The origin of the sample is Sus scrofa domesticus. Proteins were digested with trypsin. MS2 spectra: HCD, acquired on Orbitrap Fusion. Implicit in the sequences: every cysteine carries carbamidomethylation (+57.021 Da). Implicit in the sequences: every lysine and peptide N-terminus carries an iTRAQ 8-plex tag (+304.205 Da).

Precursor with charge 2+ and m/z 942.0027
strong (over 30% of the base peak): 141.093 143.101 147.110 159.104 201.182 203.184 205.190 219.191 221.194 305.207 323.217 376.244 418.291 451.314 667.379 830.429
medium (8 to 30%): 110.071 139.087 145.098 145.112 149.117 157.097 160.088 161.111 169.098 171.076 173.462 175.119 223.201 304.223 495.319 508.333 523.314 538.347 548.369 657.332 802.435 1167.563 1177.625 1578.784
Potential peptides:
1. AFSGYLGTDESK	almost certain
Modifications: only the fixed ones | Precursor mass error: -1.3 ppm | Share of listed intensity explained: 19% | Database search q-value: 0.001
Fragment ions: 451.314 is y1, 538.347 is y2, 376.244 is b1, 523.314 is b2, 830.429 is b5, 495.319 is a2, 802.435 is a5